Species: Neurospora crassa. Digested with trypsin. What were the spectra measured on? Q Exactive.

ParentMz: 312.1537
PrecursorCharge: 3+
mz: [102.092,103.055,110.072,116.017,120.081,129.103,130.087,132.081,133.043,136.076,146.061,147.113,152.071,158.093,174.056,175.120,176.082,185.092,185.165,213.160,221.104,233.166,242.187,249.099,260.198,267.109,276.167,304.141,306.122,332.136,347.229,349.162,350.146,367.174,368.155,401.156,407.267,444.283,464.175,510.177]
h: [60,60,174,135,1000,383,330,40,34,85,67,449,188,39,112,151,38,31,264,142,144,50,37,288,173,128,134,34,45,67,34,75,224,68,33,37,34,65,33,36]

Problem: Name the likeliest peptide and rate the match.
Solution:
- EHTC[Carbamidomethyl]FLK - 0.98

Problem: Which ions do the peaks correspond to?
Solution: 110.072 (imm(H)), 120.081 (imm(F)), 129.103 (y1-18), 130.087 (y1-17), 133.043 (imm(C(cam))), 147.113 (y1), 242.187 (y2-18), 249.099 (b2-18), 260.198 (y2), 267.109 (b2), 350.146 (b3-18), 368.155 (b3), 407.267 (y3), 510.177 (b4-18)

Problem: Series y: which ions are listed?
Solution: y1, y2 and y3.

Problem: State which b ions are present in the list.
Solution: b2 and b3.

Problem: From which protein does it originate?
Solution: NADH:ubiquinone reductase (non-electrogenic) (nde-2, Q7S2Y9), residues 238 to 244.

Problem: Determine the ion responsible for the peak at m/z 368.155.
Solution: Assignment for m/z 368.155: b3, i.e. the first 3 residues (EHT), charge 1+.